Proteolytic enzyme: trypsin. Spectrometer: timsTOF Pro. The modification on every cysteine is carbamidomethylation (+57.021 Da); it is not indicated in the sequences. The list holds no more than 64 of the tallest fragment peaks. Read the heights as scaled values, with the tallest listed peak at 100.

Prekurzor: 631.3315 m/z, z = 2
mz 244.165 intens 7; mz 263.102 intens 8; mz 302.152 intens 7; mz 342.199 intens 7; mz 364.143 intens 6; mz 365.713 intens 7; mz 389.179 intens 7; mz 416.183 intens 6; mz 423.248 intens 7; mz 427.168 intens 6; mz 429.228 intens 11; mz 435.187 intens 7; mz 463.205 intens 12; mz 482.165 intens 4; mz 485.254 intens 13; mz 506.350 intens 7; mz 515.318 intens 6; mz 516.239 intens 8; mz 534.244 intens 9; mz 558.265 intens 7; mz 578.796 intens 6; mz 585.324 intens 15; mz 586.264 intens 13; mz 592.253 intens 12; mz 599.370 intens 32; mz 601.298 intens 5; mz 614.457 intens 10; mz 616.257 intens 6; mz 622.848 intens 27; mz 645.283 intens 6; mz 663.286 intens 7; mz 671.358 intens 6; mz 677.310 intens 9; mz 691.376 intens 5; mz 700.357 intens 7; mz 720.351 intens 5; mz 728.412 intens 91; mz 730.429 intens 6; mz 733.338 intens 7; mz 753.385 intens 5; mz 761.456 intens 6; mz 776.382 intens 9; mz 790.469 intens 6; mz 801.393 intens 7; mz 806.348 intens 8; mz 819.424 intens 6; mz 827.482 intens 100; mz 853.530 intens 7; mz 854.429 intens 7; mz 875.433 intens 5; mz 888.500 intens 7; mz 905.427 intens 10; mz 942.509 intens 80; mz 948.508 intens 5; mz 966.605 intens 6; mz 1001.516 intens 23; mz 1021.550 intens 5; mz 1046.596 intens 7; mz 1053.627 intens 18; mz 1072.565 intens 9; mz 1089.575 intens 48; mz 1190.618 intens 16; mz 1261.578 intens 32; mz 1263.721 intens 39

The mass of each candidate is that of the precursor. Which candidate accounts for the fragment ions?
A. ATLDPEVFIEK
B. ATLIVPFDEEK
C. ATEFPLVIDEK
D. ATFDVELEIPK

Answer: D (ATFDVELEIPK). b and y ions that find a matching peak: 2 for A, 2 for B, 2 for C and 11 for D.

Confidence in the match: high
Peak annotations:
* 244.165 = y2
* 263.102 = internal FD
* 302.152 = b3-H2O
* 342.199 = internal VEL
* 435.187 = b4
* 485.254 = internal ELEI
* 516.239 = b5-H2O
* 534.244 = b5
* 599.370 = y5
* 645.283 = b6-H2O
* 663.286 = b6
* 728.412 = y6
* 776.382 = b7
* 827.482 = y7
* 905.427 = b8
* 942.509 = y8
* 1072.565 = y9-NH3
* 1089.575 = y9
* 1190.618 = y10